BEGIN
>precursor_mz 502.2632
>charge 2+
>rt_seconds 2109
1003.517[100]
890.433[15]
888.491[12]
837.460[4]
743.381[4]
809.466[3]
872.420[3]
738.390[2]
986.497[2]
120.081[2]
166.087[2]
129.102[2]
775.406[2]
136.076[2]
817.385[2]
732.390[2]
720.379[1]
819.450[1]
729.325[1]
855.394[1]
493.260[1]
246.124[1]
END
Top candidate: DRLSRDEL
Probability: 0.90
Modifications: none
Molecular formula: C40H70N14O16
Calculated mass: 1002.5094 Da
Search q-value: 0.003
Organism: Homo sapiens
Observed mass: 1002.512 Da
Stretches of unproven order: L3-D6
Fragment assignments: 732.39 -> y(6)+; 888.49 -> y(7)+; 743.38 -> b(6)+; 872.42 -> b(7)+; 855.39 -> b(7)-NH3+; 493.26 -> precursor-H2O++; 1003.52 -> precursor+

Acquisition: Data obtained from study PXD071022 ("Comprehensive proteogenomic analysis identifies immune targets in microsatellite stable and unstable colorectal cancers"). Source organism: Homo sapiens. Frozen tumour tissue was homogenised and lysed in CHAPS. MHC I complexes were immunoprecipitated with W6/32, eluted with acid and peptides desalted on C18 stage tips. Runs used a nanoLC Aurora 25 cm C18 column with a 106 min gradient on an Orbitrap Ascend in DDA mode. Experimental condition: material: primary tumor tissue (colon); clinical group: colorectal adenocarcinoma; extract: HLA class I peptides (W6/32 immunoprecipitation). Note that the peptides were measured with no protease digestion. The instrument was Orbitrap Ascend.